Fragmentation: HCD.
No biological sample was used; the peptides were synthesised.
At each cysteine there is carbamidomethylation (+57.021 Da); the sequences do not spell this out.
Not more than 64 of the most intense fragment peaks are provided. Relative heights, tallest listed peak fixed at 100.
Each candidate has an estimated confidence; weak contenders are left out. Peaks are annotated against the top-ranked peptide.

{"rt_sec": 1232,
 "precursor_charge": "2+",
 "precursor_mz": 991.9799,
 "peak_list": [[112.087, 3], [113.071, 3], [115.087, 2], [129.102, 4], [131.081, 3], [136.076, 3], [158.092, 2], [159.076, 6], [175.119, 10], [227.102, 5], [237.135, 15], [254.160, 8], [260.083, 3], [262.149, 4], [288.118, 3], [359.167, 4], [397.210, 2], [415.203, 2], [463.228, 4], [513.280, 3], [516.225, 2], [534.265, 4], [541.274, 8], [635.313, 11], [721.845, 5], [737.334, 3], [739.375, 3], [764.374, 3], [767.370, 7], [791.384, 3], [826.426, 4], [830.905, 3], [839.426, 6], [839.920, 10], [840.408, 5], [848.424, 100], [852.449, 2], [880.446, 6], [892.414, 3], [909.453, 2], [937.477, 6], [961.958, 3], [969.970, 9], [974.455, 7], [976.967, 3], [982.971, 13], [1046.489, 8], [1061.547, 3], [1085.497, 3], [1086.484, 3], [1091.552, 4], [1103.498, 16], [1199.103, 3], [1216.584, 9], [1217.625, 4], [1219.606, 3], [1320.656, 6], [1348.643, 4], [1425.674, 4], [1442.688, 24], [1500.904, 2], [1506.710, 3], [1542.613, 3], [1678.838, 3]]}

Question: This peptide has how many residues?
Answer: A total of 19 residues.

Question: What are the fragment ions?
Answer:
* 175.119 = y1
* 262.149 = y2
* 534.265 = y5
* 635.313 = y6
* 892.414 = y8
* 1046.489 = y10
* 1103.498 = y11
* 1216.584 = y12
* 1442.688 = y14
* 721.845 = y14++
* 848.424 = y16++
* 159.076 = b2
* 288.118 = b3
* 541.274 = b5
* 767.370 = b7
* 880.446 = b8
* 937.477 = b9
* 1091.552 = b11
* 1219.606 = b12
* 1348.643 = b13
* 1506.710 = b15
* 158.092 = y1-NH3
* 359.167 = y3-NH3
* 1085.497 = y11-H2O
* 1086.484 = y11-NH3
* 1425.674 = y14-NH3
* 791.384 = y15-NH3++
* 1678.838 = y16-NH3
* 839.426 = y16-H2O++
* 839.920 = y16-NH3++
* 131.081 = a2
* 513.280 = a5
* 739.375 = a7
* 1320.656 = a13
* 982.971 = parent-H2O++
* 227.102 = int EP
* 254.160 = int PR
* 397.210 = int PELG
* 112.087 = Imm-R-NH3

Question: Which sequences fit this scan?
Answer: {"SAEPRPELGPGQETGTNSR": "near certain"}